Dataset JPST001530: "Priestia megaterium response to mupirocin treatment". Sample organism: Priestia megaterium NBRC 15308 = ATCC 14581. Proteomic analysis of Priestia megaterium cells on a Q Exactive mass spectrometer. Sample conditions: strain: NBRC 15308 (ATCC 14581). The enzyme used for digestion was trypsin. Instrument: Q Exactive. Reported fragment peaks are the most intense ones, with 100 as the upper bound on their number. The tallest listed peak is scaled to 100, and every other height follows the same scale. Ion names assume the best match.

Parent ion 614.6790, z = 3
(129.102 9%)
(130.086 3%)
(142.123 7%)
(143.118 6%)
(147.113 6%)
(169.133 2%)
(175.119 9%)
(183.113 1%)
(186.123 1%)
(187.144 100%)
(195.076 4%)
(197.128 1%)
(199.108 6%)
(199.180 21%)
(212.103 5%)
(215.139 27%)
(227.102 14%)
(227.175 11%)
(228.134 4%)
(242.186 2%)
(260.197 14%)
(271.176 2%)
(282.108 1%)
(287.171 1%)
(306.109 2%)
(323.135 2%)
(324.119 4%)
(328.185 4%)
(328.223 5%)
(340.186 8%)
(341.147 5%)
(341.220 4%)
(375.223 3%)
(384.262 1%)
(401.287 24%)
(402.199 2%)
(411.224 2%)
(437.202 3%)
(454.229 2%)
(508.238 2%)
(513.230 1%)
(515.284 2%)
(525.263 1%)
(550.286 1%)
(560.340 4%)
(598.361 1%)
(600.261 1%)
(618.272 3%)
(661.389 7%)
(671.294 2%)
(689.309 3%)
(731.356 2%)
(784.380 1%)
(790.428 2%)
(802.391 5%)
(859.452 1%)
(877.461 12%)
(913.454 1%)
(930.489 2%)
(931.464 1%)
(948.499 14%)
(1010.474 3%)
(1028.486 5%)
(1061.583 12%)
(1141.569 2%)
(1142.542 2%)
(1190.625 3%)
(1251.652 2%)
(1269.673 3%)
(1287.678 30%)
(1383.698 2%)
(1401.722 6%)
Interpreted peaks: y1 +K (147.113); y2 +L (260.197); y3 +D (375.223); y5 +GK (560.340); y6 +T (661.389); y7 +E (790.428); y8 +S (877.461); y9 +A (948.499); y10 +L (1061.583); y11 +E (1190.625); y12 +P (1287.678); y13 +N (1401.722); b2 +TI (215.139); b3 +L (328.223); y1-H2O (129.102); y1-NH3 (130.086); y2-H2O (242.186); y8-H2O (859.452); y9-H2O (930.489); y9-NH3 (931.464); y12-H2O (1269.673); y13-H2O (1383.698); b2-H2O (197.128); a2 (187.144); internal GK (186.123); internal PE-CO (199.108); internal IL-CO (199.180); internal NP (212.103); internal PE (227.102); internal IL (227.175); internal IN (228.134); internal TGK (287.171); internal NPE-H2O (323.135); internal PEL (340.186); internal NPE (341.147); internal LIN (341.220); internal TGKD (402.199); internal PELA (411.224); internal INPE (454.229)
Peptide matches:
- TILINPELASETGKDLK | firm, 99%
PTMs: none; Theoretical neutral mass: 1841.0146 Da; Mass error: +0.3 ppm; Cleavages seen: 14 of 16; Protein: Phosphoglucomutase (pgcA, A0A0B6AJ53); Protein's organism: Priestia megaterium; Measured neutral mass: 1841.015 Da